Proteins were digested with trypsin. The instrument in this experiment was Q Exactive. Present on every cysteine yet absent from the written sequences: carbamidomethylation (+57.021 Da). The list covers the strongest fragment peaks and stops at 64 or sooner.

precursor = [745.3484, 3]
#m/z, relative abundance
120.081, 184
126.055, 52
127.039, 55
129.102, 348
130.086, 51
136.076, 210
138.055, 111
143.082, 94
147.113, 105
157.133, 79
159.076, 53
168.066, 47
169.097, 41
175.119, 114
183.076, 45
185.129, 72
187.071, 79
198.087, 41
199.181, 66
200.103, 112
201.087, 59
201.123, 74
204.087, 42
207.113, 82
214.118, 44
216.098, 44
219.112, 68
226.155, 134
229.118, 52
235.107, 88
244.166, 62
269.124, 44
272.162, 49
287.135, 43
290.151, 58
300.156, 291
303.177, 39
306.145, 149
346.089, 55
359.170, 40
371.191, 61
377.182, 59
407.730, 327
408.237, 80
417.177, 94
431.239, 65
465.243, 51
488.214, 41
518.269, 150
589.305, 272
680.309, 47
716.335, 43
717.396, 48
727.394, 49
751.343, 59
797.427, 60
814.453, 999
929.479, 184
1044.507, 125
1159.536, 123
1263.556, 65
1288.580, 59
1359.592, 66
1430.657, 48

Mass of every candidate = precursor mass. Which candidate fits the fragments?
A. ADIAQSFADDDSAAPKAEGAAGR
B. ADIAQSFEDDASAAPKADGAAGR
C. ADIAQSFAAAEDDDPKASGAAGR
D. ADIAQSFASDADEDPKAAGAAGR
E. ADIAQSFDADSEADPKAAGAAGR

Pick C, ADIAQSFAAAEDDDPKASGAAGR.

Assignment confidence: 99%
What each peak is: 814.453 y9, 407.730 y9 2+, 300.156 b3, 589.305 y7, 929.479 y10, 120.081 Imm-F, 518.269 y6, 306.145 SFA internal, 226.155 PK internal, 1044.507 y11, 1159.536 y12, 175.119 y1, 200.103 AQ internal, 143.082 AA internal, 235.107 SF internal, 207.113 SF-CO internal, 157.133 IA-CO internal, 187.071 b2, 201.123 DI-CO internal, 185.129 IA internal, 219.112 FA internal, 431.239 y5, 371.191 b4, 797.427 y9-NH3, 201.087 AE internal, 751.343 y16 2+, 377.182 SFAA internal, 1288.580 y13, 290.151 FAA internal, 346.089 DDD internal, 159.076 a2, 229.118 DI internal, 465.243 y10 2+, 272.162 a3, 717.396 y8, 1430.657 y15, 680.309 y14 2+, 183.076 AE-H2O internal, 269.124 AQS-H2O internal, 216.098 QS internal, 214.118 AAA internal, 716.335 b7-NH3, 287.135 AQS internal, 198.087 QS-H2O internal, 303.177 y3